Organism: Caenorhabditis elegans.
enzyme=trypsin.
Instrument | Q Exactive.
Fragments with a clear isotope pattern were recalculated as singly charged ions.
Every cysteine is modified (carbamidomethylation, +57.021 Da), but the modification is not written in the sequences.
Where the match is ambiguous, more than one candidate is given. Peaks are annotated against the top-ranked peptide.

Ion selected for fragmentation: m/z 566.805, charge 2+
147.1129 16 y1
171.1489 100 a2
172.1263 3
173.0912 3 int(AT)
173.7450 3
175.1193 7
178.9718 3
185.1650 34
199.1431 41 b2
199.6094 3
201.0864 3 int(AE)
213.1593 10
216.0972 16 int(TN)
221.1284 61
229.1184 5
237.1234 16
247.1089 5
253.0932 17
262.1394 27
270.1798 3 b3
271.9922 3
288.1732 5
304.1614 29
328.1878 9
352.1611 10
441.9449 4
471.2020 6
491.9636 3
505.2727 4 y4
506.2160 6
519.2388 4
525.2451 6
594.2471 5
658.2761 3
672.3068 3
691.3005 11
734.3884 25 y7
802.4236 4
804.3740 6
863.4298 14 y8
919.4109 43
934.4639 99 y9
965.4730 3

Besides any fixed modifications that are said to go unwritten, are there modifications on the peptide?
No modifications to list.

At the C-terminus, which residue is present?
Lysine, symbol K.

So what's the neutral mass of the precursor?
It comes to 1131.595 Da, via (m/z − 1.00728) × 2.

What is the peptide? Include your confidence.
VVAEGATNMLK
How sure: almost certain, 99%
Lower-ranked matches: -

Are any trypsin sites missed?
No.

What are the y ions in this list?
y1, y4, y7, y8 and y9.

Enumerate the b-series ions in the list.
b2 and b3.